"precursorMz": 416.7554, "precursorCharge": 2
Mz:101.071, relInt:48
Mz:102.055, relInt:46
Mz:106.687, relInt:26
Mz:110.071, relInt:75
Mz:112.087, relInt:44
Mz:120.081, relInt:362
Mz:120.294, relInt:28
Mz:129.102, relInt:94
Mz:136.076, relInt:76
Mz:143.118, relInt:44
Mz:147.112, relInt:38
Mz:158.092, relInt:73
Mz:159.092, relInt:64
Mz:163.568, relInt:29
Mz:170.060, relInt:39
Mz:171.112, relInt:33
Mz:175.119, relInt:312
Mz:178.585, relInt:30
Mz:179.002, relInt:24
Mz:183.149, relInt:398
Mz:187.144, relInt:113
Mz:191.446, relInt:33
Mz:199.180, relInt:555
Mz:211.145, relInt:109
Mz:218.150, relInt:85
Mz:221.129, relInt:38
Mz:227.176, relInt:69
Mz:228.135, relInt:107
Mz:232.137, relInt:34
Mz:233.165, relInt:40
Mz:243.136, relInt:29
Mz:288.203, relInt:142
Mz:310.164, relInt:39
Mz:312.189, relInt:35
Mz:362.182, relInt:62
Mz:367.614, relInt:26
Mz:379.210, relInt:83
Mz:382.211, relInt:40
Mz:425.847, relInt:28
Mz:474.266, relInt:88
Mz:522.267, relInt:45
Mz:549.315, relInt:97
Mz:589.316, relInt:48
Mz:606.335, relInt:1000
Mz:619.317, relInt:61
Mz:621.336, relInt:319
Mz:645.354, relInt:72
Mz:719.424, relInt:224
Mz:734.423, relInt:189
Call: LLGGIFGR
ID confidence: secure
Molecular formula: C39H65N11O9
Calculated monoisotopic mass: 831.4967 Da
Mass error: -0.5 ppm
Intensity explained: 55%
Taxon: Cupriavidus metallidurans
Precursor neutral mass: 831.496 Da
Peaks accounted for: y6 (606.335), a2 (199.180), immonium F (120.081), y1 (175.119), y7 (719.424), internal-LGG (228.135), y5 (549.315), y3 (379.210), y1-NH3 (158.092), b2 (227.176), y3-NH3 (362.182), y6-NH3 (589.316), immonium R-NH3 (112.087), internal-LG-CO (143.118), y2 (232.137), internal-LG (171.112)

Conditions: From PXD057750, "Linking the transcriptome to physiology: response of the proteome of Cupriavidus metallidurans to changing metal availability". The sample is from Cupriavidus metallidurans CH34. Sample conditions: medium: Tris-buffered mineral salt medium with sodium gluconate. The digestion used trypsin. Instrument and fragmentation method: Orbitrap Exploris 480, HCD.